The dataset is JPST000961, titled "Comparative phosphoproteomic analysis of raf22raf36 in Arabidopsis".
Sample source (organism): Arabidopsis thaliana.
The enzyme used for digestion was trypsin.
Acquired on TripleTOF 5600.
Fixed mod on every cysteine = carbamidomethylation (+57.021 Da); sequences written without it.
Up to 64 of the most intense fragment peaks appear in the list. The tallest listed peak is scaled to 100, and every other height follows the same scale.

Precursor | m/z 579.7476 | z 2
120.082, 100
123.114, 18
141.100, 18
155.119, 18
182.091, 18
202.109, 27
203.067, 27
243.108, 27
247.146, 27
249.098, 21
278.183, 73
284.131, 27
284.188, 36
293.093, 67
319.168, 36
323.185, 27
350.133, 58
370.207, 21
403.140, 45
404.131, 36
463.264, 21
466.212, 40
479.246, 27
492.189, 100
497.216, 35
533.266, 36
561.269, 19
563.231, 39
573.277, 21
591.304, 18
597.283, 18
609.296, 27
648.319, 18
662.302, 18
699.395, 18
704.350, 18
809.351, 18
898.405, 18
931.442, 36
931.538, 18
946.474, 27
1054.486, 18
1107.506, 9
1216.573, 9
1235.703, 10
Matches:
1) SDFFVAAQNC (99%)
Mods: only the fixed ones; Chemical formula: C50H71N13O17S; Calculated monoisotopic mass: 1157.4812 Da; Mass error: -0.4 ppm; Explained intensity: 39%; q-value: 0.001; Protein match: Triosephosphate isomerase, cytosolic (CTIMC, P48491); Specificity: one end was not made by the enzyme; Order not shown by the fragments: S1-D2, A7-Q8, N9-C10
What each peak is: 293.093 -> y2 | 492.189 -> y4 | 563.231 -> y5 | 662.302 -> y6 | 809.351 -> y7 | 203.067 -> b2 | 350.133 -> b3 | 403.140 -> y3-H2O | 404.131 -> y3-NH3 | 370.207 -> internal VAAQ | 120.082 -> imm. F